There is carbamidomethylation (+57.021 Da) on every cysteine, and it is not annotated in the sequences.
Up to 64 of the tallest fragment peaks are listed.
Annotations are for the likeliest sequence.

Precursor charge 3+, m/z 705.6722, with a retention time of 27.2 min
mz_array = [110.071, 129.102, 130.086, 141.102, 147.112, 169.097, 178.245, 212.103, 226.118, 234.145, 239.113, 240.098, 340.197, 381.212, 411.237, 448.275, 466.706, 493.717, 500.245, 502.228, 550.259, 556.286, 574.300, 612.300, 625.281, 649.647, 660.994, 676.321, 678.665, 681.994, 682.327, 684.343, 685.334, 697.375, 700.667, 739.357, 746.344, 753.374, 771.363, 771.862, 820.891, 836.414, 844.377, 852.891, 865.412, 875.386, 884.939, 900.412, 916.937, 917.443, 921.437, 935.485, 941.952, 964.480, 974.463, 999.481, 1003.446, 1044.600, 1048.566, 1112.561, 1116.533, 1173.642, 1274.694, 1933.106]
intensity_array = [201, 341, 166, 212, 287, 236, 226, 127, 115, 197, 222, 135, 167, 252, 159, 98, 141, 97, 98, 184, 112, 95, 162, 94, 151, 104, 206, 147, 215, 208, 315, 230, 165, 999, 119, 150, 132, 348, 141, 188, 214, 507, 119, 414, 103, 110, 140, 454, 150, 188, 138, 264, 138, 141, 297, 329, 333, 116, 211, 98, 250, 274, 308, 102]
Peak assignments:
m/z 836.414: y(7)-CH4SO
m/z 900.412: y(7)
m/z 852.891: y(14)++
m/z 753.374: y(6)
m/z 129.102: y(1)-H2O
m/z 1003.446: b(9)
m/z 999.481: y(8)
m/z 682.327: y(17)+++ isotope
m/z 147.112: y(1)
m/z 935.485: y(8)-CH4SO
m/z 381.212: y(3)
m/z 1116.533: b(10)
m/z 169.097: b(2)
m/z 684.343: precursor-CH4SO+++
m/z 820.891: y(14)-CH4SO++
m/z 141.102: a(2)
m/z 1048.566: y(9)-CH4SO
m/z 681.994: y(17)+++
m/z 234.145: y(2)
m/z 917.443: y(15)++ isotope
m/z 771.862: y(13)++ isotope
m/z 502.228: b(9)++
m/z 340.197: int PNK
m/z 130.086: y(1)-NH3
m/z 685.334: y(11)++
m/z 574.300: b(5)
m/z 411.237: b(4)
m/z 625.281: y(5)
m/z 739.357: y(13)-CH4SO++
m/z 916.937: y(15)++
m/z 771.363: y(13)++
m/z 884.939: y(15)-CH4SO++
m/z 746.344: b(7)
m/z 212.103: int PN
m/z 844.377: y(14)-NH3++
m/z 550.259: b(10)-NH3++
m/z 875.386: b(8)
m/z 500.245: y(8)++
m/z 1112.561: y(9)
m/z 493.717: b(9)-NH3++
m/z 556.286: b(5)-H2O
m/z 612.300: y(10)-NH3++
Call: APNKYGDEQLVM[Oxidation]KEDFSK
Match probability: 0.99
Alternatives: none
Elemental formula: C92H143N23O32S
Theoretical neutral mass: 2113.9990 Da
Precursor mass error: -2.0 ppm
Explained intensity: 66%
Backbone bonds with an ion: 15 of 17
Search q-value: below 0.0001
Observed mass: 2113.995 Da
Order not shown by the fragments: G6-D7, E14-D15
Likely also present: HTEQALQGVSTLK [z=2] - b(2) 239.113, y(4) 448.275, b(8) 865.412, b(9) 964.480, y(10) 1044.600, y(11) 1173.642, y(12) 1274.694

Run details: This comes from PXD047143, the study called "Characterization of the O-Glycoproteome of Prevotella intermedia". The sample was obtained from Prevotella intermedia ATCC 25611 = DSM 20706. Experimental condition: strain: ATCC 25611. Protein digestion was performed with trypsin. Analysis was carried out on Orbitrap Fusion Lumos.